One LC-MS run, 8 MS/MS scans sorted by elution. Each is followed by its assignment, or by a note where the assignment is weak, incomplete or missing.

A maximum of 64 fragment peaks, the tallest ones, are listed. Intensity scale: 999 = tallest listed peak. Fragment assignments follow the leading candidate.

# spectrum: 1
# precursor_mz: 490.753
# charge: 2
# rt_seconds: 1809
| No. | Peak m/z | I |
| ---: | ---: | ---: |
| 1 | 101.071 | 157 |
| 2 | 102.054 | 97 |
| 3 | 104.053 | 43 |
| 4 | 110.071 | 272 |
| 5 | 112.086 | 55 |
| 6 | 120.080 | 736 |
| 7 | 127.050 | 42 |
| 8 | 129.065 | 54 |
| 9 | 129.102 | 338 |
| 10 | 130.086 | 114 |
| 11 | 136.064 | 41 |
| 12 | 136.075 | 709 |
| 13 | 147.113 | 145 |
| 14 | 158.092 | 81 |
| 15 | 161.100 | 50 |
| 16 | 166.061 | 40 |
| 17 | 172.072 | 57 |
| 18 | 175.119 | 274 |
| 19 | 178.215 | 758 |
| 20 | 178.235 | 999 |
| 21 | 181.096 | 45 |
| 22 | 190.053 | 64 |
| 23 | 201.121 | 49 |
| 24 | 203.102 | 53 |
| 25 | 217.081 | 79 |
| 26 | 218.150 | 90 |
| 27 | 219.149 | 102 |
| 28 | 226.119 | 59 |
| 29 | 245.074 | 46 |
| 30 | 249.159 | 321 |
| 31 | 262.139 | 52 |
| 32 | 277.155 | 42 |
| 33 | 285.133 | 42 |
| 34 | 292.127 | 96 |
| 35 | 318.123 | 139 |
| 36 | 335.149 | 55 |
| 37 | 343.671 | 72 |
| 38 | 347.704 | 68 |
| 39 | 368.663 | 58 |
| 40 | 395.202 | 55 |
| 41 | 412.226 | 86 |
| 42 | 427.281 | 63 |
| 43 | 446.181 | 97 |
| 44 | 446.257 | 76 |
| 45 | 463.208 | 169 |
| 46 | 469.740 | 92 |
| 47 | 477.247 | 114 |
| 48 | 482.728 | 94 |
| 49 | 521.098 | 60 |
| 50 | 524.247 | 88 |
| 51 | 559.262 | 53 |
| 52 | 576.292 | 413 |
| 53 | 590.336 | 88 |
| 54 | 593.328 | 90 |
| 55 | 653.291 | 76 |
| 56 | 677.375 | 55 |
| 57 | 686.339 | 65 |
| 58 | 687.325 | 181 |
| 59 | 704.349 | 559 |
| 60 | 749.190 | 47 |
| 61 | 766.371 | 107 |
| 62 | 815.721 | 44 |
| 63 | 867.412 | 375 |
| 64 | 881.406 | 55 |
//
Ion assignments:
175.119: y1+ +R
335.149: y2+ +C(cam)
463.208: y3+ +Q
576.292: y4+ +L
704.349: y5+ +Q
867.412: y6+ +Y
277.155: b2+ +IY
158.092: y1-NH3+
318.123: y2-NH3+
446.181: y3-NH3+
559.262: y4-NH3+
687.325: y5-NH3+
249.159: a2+
101.071: immonium Q
112.086: immonium R-NH3
136.075: immonium Y
Candidates:
  IYQLQC(cam)R (prob. 99%)
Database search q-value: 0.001
Precursor neutral mass: 979.491 Da
Order not shown by the fragments: none

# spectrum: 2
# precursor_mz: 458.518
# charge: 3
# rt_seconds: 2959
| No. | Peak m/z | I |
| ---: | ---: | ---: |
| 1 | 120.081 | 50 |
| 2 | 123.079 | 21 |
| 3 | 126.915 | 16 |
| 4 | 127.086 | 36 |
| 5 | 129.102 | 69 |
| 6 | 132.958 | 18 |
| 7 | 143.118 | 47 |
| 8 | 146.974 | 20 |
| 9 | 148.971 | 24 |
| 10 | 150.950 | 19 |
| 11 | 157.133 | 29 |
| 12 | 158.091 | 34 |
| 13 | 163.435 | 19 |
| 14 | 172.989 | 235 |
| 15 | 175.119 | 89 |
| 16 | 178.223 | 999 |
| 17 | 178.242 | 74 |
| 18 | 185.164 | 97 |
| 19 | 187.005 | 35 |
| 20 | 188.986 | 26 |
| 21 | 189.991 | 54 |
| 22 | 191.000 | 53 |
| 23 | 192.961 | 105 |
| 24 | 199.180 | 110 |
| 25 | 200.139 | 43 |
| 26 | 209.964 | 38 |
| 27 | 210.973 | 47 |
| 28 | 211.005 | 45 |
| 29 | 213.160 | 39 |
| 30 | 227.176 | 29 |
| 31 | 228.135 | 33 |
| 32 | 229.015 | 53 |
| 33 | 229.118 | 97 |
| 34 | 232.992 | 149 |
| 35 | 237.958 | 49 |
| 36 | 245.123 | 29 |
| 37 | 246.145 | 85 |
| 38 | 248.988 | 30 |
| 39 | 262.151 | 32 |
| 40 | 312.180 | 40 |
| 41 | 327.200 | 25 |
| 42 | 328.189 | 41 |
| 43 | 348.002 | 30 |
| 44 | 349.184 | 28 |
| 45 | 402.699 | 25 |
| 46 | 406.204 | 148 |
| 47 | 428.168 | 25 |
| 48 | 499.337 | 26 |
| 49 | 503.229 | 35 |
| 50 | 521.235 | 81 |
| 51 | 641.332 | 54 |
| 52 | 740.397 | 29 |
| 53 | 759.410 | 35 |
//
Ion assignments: no assignments
Candidates: no peptide assigned
Precursor neutral mass: 1372.532 Da

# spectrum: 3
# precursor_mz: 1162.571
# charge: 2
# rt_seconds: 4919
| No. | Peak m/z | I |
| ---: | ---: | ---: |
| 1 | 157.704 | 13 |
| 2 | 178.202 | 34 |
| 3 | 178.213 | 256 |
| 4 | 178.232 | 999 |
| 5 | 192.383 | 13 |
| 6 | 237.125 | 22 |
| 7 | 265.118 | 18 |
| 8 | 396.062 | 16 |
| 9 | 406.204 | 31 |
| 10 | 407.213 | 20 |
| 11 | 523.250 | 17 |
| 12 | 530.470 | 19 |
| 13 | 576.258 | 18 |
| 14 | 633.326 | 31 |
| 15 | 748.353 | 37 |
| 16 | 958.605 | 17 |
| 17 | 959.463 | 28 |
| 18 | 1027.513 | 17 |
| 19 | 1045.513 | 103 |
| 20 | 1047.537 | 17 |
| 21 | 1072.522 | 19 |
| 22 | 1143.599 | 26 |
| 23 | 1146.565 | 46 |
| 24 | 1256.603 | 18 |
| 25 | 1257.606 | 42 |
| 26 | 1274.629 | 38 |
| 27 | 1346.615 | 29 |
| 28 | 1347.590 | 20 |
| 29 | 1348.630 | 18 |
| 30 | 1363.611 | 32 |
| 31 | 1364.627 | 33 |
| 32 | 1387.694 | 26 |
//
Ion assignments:
633.326: y6+
748.353: y7+ +D
1045.513: y10+ +PTV
1146.565: y11+ +T
1274.629: y12+ +Q
1387.694: y13+ +L
265.118: b2+ +TY
1027.513: y10-H2O+
1256.603: y12-H2O+
1257.606: y12-NH3+
237.125: a2+
Candidates:
  TYNTAADSLLQTPTVDSENGVK (prob. 90%)
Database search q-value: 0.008
Precursor neutral mass: 2323.127 Da
Order not shown by the fragments: T1-Y2, N3-L9, P13-V15, S17-K22

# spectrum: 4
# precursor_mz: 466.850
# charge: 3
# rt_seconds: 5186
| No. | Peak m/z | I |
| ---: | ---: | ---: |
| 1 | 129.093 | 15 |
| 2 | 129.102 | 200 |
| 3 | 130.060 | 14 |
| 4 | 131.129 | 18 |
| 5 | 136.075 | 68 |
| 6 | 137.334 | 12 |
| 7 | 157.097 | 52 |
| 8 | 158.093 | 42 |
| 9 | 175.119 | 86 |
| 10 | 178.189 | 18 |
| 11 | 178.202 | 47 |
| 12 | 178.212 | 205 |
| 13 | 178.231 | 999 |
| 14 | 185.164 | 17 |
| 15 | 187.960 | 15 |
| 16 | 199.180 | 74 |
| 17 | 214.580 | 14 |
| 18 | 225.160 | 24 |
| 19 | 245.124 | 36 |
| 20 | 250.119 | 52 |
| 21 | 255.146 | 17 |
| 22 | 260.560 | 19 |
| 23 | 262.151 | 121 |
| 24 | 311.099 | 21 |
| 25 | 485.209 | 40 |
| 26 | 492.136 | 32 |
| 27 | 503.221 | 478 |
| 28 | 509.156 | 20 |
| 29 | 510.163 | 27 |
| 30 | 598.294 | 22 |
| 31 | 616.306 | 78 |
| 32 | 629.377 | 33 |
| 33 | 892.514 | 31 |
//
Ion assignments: no assignments
Candidates: unassigned
Precursor neutral mass: 1397.528 Da

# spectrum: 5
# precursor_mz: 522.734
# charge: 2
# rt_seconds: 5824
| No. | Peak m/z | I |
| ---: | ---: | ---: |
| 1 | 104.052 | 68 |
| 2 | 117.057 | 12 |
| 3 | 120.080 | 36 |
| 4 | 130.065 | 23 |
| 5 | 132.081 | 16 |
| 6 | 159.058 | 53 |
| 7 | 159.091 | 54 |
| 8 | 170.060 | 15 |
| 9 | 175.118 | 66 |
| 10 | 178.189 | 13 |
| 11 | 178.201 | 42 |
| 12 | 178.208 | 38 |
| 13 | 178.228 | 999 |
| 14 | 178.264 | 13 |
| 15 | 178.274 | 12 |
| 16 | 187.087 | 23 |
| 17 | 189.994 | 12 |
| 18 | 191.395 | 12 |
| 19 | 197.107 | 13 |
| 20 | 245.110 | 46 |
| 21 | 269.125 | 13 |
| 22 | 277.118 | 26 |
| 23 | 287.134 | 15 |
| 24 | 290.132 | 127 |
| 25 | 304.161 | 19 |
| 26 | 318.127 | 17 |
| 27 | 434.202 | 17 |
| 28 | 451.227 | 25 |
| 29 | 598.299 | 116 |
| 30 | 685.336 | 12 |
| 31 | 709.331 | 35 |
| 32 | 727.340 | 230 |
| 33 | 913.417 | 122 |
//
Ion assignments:
175.118: y1+ +R
304.161: y2+ +E
451.227: y3+ +F
727.340: y5+ +YP(ox)
318.127: b2+ +WM
287.134: y2-NH3+
434.202: y3-NH3+
709.331: y5-H2O+
290.132: a2+
104.052: immonium M
120.080: immonium F
159.091: immonium W
Candidates:
  WMYP(ox)FER (prob. 50%)
  other (prob. 50%)
Precursor neutral mass: 1043.453 Da

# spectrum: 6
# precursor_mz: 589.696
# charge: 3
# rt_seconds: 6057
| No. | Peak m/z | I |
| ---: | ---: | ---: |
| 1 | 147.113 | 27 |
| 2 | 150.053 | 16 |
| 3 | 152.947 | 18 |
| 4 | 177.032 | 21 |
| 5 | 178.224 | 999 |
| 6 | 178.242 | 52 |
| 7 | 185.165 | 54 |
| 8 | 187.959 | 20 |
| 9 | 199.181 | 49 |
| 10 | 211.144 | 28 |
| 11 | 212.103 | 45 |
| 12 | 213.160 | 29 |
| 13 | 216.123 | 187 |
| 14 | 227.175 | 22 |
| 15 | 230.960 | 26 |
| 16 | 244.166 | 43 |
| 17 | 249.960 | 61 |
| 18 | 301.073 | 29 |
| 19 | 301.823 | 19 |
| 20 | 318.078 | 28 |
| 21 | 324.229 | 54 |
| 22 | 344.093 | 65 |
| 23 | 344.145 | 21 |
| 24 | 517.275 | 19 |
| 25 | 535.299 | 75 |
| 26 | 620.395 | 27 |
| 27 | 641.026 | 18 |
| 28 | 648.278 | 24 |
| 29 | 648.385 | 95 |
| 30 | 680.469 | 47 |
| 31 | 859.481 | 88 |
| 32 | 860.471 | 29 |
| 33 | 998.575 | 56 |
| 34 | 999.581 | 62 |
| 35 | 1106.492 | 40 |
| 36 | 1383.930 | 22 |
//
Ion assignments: no assignments
Candidates: no reliable match
Precursor neutral mass: 1766.066 Da

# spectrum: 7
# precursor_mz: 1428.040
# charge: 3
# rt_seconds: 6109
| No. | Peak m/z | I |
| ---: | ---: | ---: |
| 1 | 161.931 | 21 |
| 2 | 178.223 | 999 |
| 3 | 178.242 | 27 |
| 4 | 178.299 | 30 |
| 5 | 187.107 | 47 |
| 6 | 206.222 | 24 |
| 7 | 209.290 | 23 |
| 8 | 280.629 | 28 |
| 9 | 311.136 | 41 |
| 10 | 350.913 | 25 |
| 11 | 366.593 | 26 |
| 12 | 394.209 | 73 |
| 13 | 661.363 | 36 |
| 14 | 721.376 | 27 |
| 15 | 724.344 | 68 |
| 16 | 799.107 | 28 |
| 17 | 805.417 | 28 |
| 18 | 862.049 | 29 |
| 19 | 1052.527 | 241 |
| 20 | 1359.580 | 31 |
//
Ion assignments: no assignments
Candidates: not identified
Precursor neutral mass: 4281.098 Da

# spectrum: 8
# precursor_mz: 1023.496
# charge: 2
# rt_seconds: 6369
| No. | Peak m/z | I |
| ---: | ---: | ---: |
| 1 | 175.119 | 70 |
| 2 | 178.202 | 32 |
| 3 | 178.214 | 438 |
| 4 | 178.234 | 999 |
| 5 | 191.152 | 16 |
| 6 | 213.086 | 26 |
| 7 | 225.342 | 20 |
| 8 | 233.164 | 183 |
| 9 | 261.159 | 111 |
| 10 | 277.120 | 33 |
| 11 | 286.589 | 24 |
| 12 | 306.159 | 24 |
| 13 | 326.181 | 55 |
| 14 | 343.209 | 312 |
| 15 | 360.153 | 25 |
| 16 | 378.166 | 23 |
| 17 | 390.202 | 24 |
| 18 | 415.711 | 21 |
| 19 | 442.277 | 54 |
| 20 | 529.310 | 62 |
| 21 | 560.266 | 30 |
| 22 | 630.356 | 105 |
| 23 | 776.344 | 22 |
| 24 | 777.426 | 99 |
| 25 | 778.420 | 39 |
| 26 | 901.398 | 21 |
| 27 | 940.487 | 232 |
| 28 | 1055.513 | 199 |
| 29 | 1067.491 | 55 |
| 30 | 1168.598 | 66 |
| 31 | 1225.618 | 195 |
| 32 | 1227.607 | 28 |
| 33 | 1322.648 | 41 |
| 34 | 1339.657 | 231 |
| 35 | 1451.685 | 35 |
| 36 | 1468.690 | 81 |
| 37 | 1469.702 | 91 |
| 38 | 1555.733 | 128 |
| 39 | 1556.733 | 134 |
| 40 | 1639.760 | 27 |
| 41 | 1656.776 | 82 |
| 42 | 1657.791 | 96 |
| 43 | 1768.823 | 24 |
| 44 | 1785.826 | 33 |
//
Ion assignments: no assignments
Candidates: unknown
Precursor neutral mass: 2044.977 Da

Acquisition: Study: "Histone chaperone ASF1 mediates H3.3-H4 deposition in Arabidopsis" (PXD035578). In terms of species, the sample is from Arabidopsis thaliana. Conditions of this sample: strain: Col-0; method: IP-MS, 140 min gradient, Orbitrap. The digesting enzyme was trypsin. Peptide fragmentation: HCD.